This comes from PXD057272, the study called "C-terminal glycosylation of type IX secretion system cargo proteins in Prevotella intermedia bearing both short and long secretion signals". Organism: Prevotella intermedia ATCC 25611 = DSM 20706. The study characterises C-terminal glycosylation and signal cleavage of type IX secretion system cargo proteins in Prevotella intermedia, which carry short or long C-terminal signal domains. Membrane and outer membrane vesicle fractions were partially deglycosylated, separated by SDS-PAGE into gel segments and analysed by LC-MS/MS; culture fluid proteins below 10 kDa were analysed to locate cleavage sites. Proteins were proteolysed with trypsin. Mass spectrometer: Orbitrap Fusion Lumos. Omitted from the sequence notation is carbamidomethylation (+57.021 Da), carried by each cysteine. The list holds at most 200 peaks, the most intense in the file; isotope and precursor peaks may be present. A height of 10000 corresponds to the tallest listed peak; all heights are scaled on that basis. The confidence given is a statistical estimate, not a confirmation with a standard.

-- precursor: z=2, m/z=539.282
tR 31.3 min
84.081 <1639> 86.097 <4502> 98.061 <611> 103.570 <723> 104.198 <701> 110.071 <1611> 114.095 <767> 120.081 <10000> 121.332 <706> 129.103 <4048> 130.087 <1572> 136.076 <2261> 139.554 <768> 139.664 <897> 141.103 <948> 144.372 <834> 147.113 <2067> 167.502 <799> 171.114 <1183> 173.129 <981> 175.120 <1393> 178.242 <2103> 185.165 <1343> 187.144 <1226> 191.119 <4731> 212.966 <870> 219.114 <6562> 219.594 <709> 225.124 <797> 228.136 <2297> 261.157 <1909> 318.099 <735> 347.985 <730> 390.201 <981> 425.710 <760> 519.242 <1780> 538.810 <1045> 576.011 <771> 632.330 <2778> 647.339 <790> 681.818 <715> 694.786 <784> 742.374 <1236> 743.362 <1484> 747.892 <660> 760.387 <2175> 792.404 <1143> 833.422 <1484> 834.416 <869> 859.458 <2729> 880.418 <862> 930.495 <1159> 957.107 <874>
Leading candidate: FAVQLEENK (secure)
Mods: none
Calculated monoisotopic mass: 1076.5502 Da
Share of listed intensity explained: 62%
Cleavages seen: 8 of 8
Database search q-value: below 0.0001
Observed mass: 1076.549 Da
Order not fixed by the main ion series: none
Interpreted peaks: 84.08 K-17 immonium, 86.10 L/I immonium, 120.08 F immonium, 129.10 y1-18, 130.09 y1-17, 147.11 y1, 171.11 internal-AV, 191.12 a2, 219.11 b2, 228.14 internal-VQ, 261.16 y2, 390.20 y3, 519.24 y4, 632.33 y5, 742.37 y6-18, 743.36 y6-17, 760.39 y6, 859.46 y7, 930.50 y8